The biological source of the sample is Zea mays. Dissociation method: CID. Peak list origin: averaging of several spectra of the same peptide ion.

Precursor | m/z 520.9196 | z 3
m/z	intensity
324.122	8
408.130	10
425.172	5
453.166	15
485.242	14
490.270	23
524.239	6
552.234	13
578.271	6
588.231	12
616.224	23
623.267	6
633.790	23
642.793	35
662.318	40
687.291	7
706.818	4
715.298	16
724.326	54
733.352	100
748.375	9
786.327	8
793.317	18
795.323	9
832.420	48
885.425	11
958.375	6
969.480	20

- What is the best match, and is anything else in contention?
  LYEDAHVAGDFAPR (prob. 99%)

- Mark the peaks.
  324.122 [internal DAH] | 408.130 [internal YED] | 453.166 [internal EDAH] | 485.242 [y9++] | 490.270 [y4] | 578.271 [y11++] | 633.790 [y12-H2O++] | 642.793 [y12++] | 662.318 [y6] | 724.326 [y13++] | 733.352 [y7] | 832.420 [y8] | 969.480 [y9]

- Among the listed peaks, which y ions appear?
  y4, y6, y7, y8, y9, y11, y12 and y13.

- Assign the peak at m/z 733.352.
  m/z 733.352 is labelled y7, which refers to the last 7 residues (AGDFAPR), charge 1+.

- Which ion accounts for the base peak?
  The peak at m/z 733.352 belongs to y7, i.e. the last 7 residues (AGDFAPR), charge 1+.